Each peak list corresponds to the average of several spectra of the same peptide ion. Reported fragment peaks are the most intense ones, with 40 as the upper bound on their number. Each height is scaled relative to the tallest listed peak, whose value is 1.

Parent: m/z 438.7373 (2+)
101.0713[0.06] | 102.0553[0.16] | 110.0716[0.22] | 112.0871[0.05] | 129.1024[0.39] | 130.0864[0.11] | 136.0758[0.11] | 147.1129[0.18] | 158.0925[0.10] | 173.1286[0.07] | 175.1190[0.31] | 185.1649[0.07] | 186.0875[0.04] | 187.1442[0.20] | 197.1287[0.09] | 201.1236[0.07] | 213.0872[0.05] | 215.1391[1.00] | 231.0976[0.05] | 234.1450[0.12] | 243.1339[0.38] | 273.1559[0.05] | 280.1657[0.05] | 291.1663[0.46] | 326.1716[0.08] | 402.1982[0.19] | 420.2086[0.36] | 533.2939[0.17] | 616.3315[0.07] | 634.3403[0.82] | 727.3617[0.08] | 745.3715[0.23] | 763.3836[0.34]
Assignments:
y1 +K: 147.1129
y2 +S: 234.1450
y3 +G: 291.1663
y4 +E: 420.2086
y5 +I: 533.2939
y6 +T: 634.3403
y7 +E: 763.3836
b2 +LE: 243.1339
y1-H2O: 129.1024
y1-NH3: 130.0864
y3-H2O: 273.1559
y4-H2O: 402.1982
y6-H2O: 616.3315
y7-H2O: 745.3715
b3-H2O: 326.1716
a2: 215.1391
int ET-H2O: 213.0872
int ET: 231.0976
imm. E: 102.0553
Interpretation: LETIEGSK [0.80]; LETLEGSK [0.20]

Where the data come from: Sampled organism(s): Escherichia coli. Fragmented using HCD.